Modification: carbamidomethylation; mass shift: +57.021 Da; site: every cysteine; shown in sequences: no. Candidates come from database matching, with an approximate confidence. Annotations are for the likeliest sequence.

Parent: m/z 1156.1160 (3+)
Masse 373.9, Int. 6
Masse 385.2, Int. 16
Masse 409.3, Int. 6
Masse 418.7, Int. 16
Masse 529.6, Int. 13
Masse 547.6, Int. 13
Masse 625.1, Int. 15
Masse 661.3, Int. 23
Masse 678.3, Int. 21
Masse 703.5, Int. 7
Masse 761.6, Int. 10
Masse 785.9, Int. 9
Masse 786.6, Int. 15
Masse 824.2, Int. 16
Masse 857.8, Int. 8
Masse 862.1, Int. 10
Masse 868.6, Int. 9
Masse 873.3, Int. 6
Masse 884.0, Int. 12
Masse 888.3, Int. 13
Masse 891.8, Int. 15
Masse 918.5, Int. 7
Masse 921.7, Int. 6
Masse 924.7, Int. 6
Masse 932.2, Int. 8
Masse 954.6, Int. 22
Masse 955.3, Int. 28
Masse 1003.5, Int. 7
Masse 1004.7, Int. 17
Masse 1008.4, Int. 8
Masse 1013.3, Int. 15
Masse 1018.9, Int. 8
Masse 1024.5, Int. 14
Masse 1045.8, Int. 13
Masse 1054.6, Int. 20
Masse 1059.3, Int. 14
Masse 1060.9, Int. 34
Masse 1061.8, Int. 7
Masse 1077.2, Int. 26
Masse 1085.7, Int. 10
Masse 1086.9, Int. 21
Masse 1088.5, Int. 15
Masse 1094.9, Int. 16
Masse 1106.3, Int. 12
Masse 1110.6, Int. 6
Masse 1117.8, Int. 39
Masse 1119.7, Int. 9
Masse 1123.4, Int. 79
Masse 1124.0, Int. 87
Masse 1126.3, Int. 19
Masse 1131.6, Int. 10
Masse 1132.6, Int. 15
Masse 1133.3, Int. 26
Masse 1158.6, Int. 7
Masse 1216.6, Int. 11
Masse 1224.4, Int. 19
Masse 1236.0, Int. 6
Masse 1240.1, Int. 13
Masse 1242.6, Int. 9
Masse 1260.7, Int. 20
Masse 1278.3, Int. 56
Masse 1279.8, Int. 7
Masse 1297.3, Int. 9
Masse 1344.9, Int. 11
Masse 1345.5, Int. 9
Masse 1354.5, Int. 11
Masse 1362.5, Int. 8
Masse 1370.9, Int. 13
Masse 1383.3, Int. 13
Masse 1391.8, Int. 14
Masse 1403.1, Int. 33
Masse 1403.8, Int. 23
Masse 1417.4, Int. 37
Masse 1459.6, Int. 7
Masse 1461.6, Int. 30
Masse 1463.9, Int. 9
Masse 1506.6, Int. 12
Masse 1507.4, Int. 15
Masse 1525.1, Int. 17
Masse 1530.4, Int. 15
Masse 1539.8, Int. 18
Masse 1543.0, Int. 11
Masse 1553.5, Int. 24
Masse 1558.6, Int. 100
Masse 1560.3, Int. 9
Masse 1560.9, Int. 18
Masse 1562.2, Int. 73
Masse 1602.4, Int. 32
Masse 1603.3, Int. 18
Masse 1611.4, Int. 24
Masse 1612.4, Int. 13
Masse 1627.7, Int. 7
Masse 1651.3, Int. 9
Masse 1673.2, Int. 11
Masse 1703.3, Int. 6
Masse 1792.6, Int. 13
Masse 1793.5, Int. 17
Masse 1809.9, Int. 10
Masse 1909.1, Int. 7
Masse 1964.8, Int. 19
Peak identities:
m/z 661.3: y(6)
m/z 873.3: y(8)-H2O
m/z 888.3: b(16)-H3PO4++
m/z 932.2: b(17)-H3PO4++
m/z 954.6: y(16)++
m/z 955.3: b(9)-NH3 or y(17)-H3PO4++
m/z 1045.8: b(19)-H3PO4++
m/z 1077.2: y(19)-H3PO4++
m/z 1094.9: b(19)++
m/z 1110.6: b(20)-H3PO4++
m/z 1123.4: p-H3PO4+++
m/z 1126.3: y(19)++
m/z 1216.6: b(11)
m/z 1224.4: b(21)++
m/z 1278.3: y(11)
m/z 1297.3: b(23)-H3PO4++
m/z 1345.5: b(12)
m/z 1354.5: b(24)-H3PO4++
m/z 1391.8: y(12)
m/z 1403.1: b(24)++
m/z 1506.6: y(13)
m/z 1525.1: b(26)++
m/z 1553.5: b(27)++
m/z 1562.2: b(28)-H3PO4++
m/z 1602.4: b(28)-H2O++
m/z 1611.4: b(28)++
Ranked matches: {"STTN[+0.9840]HPFGEDEEDVS[+79.9663]FSDLEEEDDNEGDVK": 0.45, "STTN[+0.9840]HPFGEDEEDVSFS[+79.9663]DLEEEDDNEGDVK": 0.40, "STTNHPFGEDEEDVSFS[+79.9663]DLEEEDDNEGDVK isolated at M+1": 0.05}

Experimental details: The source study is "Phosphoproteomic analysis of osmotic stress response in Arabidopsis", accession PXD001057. Species sampled: Arabidopsis thaliana. Recorded for this sample: strain: Columbia-0; genotype: wild type; time: 10 d growth, 5 min treatment; medium: modified Murashige and Skoog liquid medium with 1% sucrose; extract: soluble fraction, phosphopeptides enriched by TiO2; fraction: SCX fraction 8. MS instrument: LTQ Orbitrap. Fragment m/z values are accurate only to about 0.5.